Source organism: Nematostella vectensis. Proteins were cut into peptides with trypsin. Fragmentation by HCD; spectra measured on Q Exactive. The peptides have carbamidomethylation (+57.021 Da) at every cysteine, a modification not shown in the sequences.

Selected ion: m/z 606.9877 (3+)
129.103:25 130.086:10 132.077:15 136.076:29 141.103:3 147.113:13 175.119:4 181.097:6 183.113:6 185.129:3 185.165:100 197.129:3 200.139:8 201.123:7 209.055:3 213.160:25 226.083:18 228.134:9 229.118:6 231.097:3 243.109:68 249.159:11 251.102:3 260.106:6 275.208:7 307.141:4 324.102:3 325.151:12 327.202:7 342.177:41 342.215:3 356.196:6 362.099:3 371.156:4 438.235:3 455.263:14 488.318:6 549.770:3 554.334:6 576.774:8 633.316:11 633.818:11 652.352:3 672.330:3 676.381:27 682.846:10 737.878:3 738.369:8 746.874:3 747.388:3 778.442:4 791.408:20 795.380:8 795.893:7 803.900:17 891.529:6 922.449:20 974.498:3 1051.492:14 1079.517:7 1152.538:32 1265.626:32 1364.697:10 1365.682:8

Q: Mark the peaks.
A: 147.113 = y1 | 275.208 = y2 | 488.318 = y4 | 676.381 = y6 | 791.408 = y7 | 922.449 = y8 | 1051.492 = y9 | 1152.538 = y10 | 576.774 = y10++ | 1265.626 = y11 | 633.316 = y11++ | 1364.697 = y12 | 682.846 = y12++ | 746.874 = y13++ | 803.900 = y14++ | 213.160 = b2 | 327.202 = b3 | 455.263 = b4 | 554.334 = b5 | 129.103 = y1-H2O | 130.086 = y1-NH3 | 737.878 = y13-H2O++ | 738.369 = y13-NH3++ | 795.380 = y14-NH3++ | 438.235 = b4-NH3 | 185.165 = a2 | 200.139 = internal IN-CO | 228.134 = internal IN | 231.097 = internal TE | 243.109 = internal NQ | 342.177 = internal NQV | 342.215 = internal NVK | 356.196 = internal INQ | 633.818 = y11++ 13C

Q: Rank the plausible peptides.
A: VINQVLTEMDGMNVKK - secure, 99%

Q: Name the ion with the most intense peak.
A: It is a2 at m/z 185.165: the first 2 residues (VI), charge 1+, minus CO.

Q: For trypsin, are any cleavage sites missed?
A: 1; cleavage was missed after K15.